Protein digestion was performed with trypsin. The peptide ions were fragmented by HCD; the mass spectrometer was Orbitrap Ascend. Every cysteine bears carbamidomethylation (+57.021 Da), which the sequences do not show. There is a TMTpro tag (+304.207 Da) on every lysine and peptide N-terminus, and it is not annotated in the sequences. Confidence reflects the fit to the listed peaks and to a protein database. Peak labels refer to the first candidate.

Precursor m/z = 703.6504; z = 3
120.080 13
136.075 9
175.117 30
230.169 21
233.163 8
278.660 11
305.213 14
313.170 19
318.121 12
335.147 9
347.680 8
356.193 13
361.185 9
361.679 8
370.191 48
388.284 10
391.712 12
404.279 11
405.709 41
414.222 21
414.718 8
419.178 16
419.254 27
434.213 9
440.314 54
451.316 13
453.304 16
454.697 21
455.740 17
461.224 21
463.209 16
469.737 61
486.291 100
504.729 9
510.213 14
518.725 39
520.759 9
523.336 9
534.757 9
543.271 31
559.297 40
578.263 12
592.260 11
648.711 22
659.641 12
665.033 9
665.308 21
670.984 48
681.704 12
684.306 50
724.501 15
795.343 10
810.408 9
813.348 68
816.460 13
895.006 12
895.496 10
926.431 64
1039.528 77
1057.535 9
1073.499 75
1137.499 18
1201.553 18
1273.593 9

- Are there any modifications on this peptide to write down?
  Yep: phosphorylation on S3.

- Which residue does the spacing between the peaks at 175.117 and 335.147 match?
  The gap amounts to 160.030; the matching residue is cysteine (C) with carbamidomethylation at residue mass 160.031.

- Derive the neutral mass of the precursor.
  That works out to 2107.929 Da: (m/z − 1.00728) × 3.

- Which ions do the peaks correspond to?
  [(175.12, "y1"), (335.15, "y2"), (434.21, "y3"), (684.31, "y5"), (813.35, "y6"), (926.43, "y7"), (1073.50, "y8"), (1201.55, "y9"), (419.25, "b1"), (278.66, "b2 2+"), (419.18, "b4 2+"), (454.70, "b5 2+"), (518.73, "b6 2+"), (592.26, "b7 2+"), (318.12, "y2-NH3"), (795.34, "y6-H2O"), (313.17, "b3-H3PO4 2+"), (370.19, "b4-H3PO4 2+"), (810.41, "b5-H3PO4"), (405.71, "b5-H3PO4 2+"), (469.74, "b6-H3PO4 2+"), (510.21, "b6-NH3 2+"), (543.27, "b7-H3PO4 2+"), (670.98, "prec-H3PO4 3+"), (120.08, "Imm-F"), (136.08, "Imm-Y"), (305.21, "cleaved tag")]

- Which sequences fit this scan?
  NHS[Phospho]NAQFIESYVCR
Match confidence: 99%

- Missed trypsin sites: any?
  None present.

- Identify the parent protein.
  Lysine-specific demethylase 5C (KDM5C, P41229, Homo sapiens), residues 315 to 328 (not unique: other genes encoding it, 2).

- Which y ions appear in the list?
  y1, y2, y3, y5, y6, y7, y8 and y9.